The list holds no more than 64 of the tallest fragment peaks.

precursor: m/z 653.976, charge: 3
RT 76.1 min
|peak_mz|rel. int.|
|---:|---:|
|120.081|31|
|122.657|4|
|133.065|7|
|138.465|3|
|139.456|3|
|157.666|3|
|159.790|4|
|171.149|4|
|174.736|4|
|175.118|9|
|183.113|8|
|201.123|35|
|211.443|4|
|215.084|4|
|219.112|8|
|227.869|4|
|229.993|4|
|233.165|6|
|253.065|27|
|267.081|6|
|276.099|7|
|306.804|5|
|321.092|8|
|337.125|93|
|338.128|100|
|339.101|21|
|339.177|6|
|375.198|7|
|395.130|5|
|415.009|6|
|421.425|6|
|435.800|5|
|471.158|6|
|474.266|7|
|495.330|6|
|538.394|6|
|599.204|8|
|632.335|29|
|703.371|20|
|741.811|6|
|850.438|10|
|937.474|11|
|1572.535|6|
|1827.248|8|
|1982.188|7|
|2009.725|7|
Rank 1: EVFGDLM[+15.9949]QSSFASAVAER (prob. 90%)
Mods: oxidation on M7
Explained intensity: 27%
Cleavages seen: 7 of 17
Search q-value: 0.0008
Source protein: Trigger factor (tig, A0A2K8UC42)
Protein's organism: Candidatus Thiodictyon
Observed mass: 1958.906 Da
Residues whose order the peaks leave open: E1-S9, S13-A14, A16-E17
Peak identities: immonium F (120.08), y1+ (175.12), a2+ (201.12), y3+ (375.20), y4+ (474.27), y6+ (632.34), y7+ (703.37), y8+ (850.44), y9+ (937.47)

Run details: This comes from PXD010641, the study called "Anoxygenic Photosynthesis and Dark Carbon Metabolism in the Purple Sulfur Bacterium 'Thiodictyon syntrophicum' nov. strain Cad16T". The sample derives from Candidatus Thiodictyon syntrophicum str. Cad16. Experimental condition: strain: Cad16T; genome: GCA_002813775.1; material: cells from in situ dialysis bag culture; medium: autotrophic Pfennig's medium II; setting: Lake Cadagno chemocline, in situ. Peptides were generated by digestion with trypsin. Instrument: Q Exactive, HCD.